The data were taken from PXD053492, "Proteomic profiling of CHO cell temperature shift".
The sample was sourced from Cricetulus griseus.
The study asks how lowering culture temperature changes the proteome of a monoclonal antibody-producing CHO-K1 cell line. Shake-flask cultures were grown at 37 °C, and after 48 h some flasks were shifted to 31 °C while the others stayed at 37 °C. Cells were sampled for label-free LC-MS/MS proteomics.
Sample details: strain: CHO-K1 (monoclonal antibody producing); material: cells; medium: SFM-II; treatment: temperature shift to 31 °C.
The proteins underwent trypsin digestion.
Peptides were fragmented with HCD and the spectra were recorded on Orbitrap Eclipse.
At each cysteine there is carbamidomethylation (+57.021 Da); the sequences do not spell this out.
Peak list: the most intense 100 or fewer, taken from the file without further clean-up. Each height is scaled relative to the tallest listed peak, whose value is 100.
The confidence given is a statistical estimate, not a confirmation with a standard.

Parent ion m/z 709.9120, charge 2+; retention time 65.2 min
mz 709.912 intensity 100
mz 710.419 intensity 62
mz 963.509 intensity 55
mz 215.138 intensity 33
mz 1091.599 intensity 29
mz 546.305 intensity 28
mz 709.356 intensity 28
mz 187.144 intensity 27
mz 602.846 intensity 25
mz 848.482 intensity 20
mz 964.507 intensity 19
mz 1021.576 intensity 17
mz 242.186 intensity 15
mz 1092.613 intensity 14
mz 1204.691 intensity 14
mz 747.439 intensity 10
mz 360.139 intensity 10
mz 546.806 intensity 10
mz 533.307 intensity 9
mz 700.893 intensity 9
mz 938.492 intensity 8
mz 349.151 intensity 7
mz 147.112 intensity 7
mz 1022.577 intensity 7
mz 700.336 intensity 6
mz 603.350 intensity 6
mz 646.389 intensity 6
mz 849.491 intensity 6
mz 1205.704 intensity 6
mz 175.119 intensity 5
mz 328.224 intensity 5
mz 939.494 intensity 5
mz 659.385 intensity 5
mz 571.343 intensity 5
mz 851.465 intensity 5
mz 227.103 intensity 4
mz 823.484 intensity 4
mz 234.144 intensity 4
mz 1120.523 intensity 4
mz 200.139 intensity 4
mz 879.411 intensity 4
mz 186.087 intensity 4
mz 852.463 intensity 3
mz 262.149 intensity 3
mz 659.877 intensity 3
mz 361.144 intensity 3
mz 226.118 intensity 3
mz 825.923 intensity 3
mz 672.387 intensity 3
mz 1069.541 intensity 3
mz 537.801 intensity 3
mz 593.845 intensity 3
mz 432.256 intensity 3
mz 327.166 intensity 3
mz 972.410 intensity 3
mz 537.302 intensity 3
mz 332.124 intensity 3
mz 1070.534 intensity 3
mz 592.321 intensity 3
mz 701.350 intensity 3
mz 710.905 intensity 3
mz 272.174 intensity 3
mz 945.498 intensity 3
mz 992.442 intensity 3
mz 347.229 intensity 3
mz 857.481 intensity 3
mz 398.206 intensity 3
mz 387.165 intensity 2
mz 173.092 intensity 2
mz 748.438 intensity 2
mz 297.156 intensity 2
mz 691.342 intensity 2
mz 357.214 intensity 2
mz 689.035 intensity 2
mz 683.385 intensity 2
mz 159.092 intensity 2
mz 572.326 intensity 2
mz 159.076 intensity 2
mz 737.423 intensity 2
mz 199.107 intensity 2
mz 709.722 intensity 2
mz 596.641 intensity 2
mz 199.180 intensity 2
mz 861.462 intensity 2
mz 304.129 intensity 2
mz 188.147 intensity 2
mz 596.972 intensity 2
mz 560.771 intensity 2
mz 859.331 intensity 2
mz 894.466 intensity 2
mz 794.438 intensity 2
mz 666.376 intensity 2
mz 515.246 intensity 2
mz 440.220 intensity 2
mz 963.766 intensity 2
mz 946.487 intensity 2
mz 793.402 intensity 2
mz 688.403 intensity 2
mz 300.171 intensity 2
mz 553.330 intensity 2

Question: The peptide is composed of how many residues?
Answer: Its length is 13 residues.

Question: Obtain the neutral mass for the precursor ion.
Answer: M = (m/z − 1.00728) × 2 = 1417.809 Da.

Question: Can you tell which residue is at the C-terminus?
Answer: R (arginine).

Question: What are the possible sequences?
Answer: TLLKDTTLTGLSR
Reliability: secure

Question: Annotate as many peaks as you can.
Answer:
mz,ion
159.076,int TG
175.119,y1
187.144,a2
188.147,a2 M+1
215.138,b2
242.186,int LK
262.149,y2
328.224,b3
357.214,int LKD
432.256,y4
533.307,y5
537.302,y10-H2O 2+
537.801,y10-NH3 2+
546.305,y10 2+
546.806,y10 2+ M+1
553.330,b5-H2O
571.343,b5
593.845,y11-H2O 2+
602.846,y11 2+
603.350,y11 2+ M+1
646.389,y6
659.385,y12 2+
672.387,b6
709.912,precursor 2+
710.419,precursor 2+ M+1
747.439,y7
748.438,y7 M+1
848.482,y8
849.491,y8 M+1
945.498,y9-H2O
946.487,y9-NH3
963.509,y9
964.507,y9 M+1
1091.599,y10
1204.691,y11
1205.704,y11 M+1

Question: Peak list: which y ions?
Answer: y1, y2, y4, y5, y6, y7, y8, y9, y10, y11 and y12.